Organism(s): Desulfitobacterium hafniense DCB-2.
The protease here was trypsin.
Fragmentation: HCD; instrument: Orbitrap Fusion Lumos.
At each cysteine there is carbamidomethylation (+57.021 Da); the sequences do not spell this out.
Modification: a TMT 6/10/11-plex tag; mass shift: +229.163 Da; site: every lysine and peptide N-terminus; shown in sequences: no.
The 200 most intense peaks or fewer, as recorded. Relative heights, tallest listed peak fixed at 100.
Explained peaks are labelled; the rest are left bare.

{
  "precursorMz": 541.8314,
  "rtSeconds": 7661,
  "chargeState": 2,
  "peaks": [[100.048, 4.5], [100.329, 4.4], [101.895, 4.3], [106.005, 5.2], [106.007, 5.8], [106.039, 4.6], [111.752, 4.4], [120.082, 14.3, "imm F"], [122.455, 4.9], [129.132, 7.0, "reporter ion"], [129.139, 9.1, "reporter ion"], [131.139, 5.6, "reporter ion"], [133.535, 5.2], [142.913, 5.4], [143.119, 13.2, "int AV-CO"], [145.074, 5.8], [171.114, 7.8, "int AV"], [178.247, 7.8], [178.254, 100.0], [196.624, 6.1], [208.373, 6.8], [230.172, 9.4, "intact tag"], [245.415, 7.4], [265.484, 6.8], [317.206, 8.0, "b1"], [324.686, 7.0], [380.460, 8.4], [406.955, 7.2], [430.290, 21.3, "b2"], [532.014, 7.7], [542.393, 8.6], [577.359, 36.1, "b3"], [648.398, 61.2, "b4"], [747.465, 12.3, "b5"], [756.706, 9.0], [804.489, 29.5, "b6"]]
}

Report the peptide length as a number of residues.
It has 8 residues.

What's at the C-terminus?
F, that is, phenylalanine.

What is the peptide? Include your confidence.
SIFAVGIF
Estimated confidence: near certain
Close rivals: none in contention

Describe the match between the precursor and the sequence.
The calculated m/z is 541.8260, so the error is +9.9 ppm.

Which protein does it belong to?
P-type Ca(2+) transporter (Dhaf_2380, B8FTH5), residues 812 to 819.